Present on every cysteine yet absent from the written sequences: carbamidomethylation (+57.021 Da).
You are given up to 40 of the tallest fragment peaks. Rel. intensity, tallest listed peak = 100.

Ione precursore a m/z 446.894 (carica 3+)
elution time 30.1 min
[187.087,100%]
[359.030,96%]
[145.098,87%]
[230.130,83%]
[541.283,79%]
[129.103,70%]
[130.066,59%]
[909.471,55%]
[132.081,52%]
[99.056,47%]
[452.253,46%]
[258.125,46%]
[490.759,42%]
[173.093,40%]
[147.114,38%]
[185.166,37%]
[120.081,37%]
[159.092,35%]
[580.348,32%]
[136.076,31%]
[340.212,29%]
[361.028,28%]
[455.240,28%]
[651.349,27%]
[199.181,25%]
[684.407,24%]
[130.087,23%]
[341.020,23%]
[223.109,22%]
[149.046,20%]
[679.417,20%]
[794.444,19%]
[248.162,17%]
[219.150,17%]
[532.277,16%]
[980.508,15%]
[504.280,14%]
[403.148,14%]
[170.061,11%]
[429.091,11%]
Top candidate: AWTADDVKGFTK
Confidence in the match: 0.99
Other candidates: none in contention
PTMs: none
Chemical formula: C61H91N15O19
Calculated monoisotopic mass: 1337.6616 Da
Share of listed intensity explained: 58%
Bonds covered: 9 of 11
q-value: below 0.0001
Precursor neutral mass: 1337.660 Da
Interpreted peaks:
mz,ion
147.11,y1
248.16,y2
452.25,y4
580.35,y5
679.42,y6
340.21,y6²⁺
794.44,y7
909.47,y8
455.24,y8²⁺
980.51,y9
490.76,y9²⁺
541.28,y10²⁺
258.13,b2
129.10,y1-H2O
130.09,y1-NH3
532.28,y10-H2O²⁺
230.13,a2
145.10,int TA-CO
173.09,int TA
403.15,int TADD
120.08,imm. F
159.09,imm. W

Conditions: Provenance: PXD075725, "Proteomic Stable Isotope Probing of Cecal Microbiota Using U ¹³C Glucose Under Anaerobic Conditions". Recorded for this sample: organism: mouse cecal microbiota; treatment: 100% U-13C glucose labelling; medium: deoxygenated M9 medium with 0.3 g/L sodium thioglycolate; setting: anaerobic incubation. Protein digestion was performed with trypsin. Recorded with HCD fragmentation (instrument: Orbitrap Fusion Lumos).